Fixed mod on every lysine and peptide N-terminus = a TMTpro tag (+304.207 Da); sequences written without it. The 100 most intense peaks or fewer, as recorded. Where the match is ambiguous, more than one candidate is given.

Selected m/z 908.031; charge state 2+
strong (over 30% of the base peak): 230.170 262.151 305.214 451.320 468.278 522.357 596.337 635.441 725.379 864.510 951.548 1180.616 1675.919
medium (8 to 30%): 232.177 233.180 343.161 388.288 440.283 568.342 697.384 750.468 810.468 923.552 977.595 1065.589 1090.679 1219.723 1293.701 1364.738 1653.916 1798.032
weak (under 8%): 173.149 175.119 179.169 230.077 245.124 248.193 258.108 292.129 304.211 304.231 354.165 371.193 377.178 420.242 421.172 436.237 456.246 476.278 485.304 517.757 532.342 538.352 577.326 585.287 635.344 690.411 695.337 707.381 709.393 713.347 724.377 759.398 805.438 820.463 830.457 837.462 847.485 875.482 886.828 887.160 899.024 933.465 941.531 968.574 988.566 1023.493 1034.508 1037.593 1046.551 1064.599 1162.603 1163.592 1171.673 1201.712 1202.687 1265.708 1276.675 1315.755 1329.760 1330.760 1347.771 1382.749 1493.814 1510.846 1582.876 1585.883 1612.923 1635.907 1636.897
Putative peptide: YQELINDIAK
Confidence: confident
Lower-ranked matches: none in contention
Modifications: only the fixed ones | Molecular formula: C70[13C]14H137N15[15N]4O24 | Calculated monoisotopic mass: 1814.0435 Da | Bonds covered: 9 of 9 | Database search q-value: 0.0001 | Residues the ladder does not order: none
Peak identities: 451.320 [y1]; 522.357 [y2]; 635.441 [y3]; 750.468 [y4]; 864.510 [y5]; 977.595 [y6]; 1090.679 [y7]; 1219.723 [y8]; 1347.771 [y9]; 468.278 [b1]; 596.337 [b2]; 725.379 [b3]; 951.548 [b5]; 1065.589 [b6]; 1180.616 [b7]; 1293.701 [b8]; 1364.738 [b9]; 847.485 [y5-NH3]; 1201.712 [y8-H2O]; 1202.687 [y8-NH3]; 1329.760 [y9-H2O]; 1330.760 [y9-NH3]; 1162.603 [b7-H2O]; 1163.592 [b7-NH3]; 1276.675 [b8-NH3]; 440.283 [a1]; 568.342 [a2]; 697.384 [a3]; 923.552 [a5]; 1037.593 [a6]; 1265.708 [a8]; 899.024 [parent-H2O++]; 230.077 [ND internal]; 258.108 [QE internal]; 343.161 [IND internal]; 371.193 [QEL internal]; 456.246 [LIND internal]; 305.214 [cleaved tag]

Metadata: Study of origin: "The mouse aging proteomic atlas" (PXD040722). Species sampled: Mus musculus. Sample conditions: strain: C57BL/6J; genotype: wild type; mixed in run: ages 6, 15, 24 and 30 months. Proteins were digested with trypsin. For these measurements the instrument was Orbitrap Fusion Lumos.